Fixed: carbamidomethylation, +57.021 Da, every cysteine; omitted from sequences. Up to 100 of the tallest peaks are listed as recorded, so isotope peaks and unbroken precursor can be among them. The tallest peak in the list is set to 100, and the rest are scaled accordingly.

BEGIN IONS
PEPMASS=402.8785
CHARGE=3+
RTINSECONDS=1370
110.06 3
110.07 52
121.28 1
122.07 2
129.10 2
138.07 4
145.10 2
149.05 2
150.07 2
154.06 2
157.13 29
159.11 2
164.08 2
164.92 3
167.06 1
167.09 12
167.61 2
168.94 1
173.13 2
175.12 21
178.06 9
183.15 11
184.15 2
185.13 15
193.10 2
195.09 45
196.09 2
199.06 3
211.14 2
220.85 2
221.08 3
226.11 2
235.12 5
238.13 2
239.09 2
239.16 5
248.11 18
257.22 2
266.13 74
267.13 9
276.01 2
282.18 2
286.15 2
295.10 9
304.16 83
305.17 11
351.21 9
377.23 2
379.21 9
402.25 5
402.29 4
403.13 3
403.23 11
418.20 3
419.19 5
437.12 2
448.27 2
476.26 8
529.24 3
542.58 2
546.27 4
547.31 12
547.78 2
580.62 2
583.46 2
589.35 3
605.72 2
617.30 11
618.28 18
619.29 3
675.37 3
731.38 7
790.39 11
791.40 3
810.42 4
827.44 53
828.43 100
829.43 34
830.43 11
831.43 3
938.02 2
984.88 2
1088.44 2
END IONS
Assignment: IAGHPLAQN(+0.98)ER (fairly confident, 95%)
Molecular formula: C51H83N17O17
Monoisotopic mass: 1205.6153 Da
Precursor mass error: -1.3 ppm
Protein match: Sorting nexin-12 (SNX12, Q9UMY4)
Species: Homo sapiens
Order not fixed by the main ion series: I1-A2, G3-H4, A7-Q8
Peak annotations:
y1	175.12
y2	304.16
y3	419.19
y5	618.28
y6	731.38
y7	828.43
b2	185.13
b4	379.21
b5	476.26
b6	589.35
y2-H2O	286.15
y4-H2O	529.24
y7-H2O	810.42
a2	157.13
a4	351.21
a5	448.27
int. GH-CO	167.09
int. PL-CO	183.15
int. GH	195.09
int. PL	211.14
int. HP	235.12
int. AGH	266.13
int. PLA	282.18
immonium H	110.07
int. PL-CO isotope	184.15
int. GH isotope	196.09
int. AGH isotope	267.13
y2 isotope	305.17
y5 isotope	619.29
y7 isotope	829.43
y7 2nd isotope	830.43
y7 3rd isotope	831.43

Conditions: The sample material stems from Homo sapiens. Digest: trypsin. For these spectra the fragmentation method was HCD.